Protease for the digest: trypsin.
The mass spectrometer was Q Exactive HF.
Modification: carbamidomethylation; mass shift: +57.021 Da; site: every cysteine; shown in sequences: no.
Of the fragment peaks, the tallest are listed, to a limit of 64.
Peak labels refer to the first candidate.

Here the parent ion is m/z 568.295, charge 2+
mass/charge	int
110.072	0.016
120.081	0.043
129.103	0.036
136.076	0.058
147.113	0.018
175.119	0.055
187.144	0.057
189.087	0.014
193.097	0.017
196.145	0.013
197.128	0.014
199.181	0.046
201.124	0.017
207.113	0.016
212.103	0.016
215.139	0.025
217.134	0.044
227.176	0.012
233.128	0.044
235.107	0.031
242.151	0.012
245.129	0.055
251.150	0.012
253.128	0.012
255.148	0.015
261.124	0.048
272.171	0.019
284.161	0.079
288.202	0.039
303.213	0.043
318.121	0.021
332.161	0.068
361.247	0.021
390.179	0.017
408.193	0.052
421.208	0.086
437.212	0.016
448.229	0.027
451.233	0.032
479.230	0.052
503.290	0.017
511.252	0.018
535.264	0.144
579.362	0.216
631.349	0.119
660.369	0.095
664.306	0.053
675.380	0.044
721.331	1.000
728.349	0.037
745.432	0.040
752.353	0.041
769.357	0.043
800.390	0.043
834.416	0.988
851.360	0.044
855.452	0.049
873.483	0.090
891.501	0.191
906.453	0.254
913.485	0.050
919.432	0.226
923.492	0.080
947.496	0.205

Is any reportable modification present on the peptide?
None to report.

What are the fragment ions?
721.331: y6
834.416: y7
947.496: y8
535.264: y4
284.161: b3-H2O
187.144: internal TI-CO
175.119: y1
664.306: y5
199.181: internal II-CO
448.229: y3
215.139: internal TI
318.121: y2-NH3
201.124: internal SI
189.087: b2
197.128: internal TI-H2O
227.176: internal II

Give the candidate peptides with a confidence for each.
#1 STIIGESICR - 0.99